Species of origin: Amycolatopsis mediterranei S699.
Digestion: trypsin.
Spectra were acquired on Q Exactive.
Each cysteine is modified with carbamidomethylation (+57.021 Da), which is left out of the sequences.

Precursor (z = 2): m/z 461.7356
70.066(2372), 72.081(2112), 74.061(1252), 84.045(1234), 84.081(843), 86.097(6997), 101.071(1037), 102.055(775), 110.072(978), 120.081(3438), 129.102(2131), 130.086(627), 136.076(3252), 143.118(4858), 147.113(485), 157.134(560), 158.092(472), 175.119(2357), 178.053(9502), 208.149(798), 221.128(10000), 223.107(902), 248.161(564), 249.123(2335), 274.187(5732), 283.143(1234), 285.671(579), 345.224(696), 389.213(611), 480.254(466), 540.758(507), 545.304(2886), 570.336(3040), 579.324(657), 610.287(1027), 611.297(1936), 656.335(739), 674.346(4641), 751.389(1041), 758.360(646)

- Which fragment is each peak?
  {"y1 +R": 175.119, "y2 +V": 274.187, "y3 +D": 389.213, "y5 +GV": 545.304, "y6 +E": 674.346, "b2 +TF": 249.123, "y1-17": 158.092, "y6-18": 656.335, "a1": 74.061, "a2": 221.128, "V immonium": 72.081, "E-18 immonium": 84.045, "E immonium": 102.055, "F immonium": 120.081}

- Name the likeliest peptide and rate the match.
  * TFEGVDVR - 99%

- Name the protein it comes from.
  Oxidoreductase (RAM_10460, A0A9R0NU19), residues 47 to 54.

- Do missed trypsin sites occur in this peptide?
  Zero missed sites.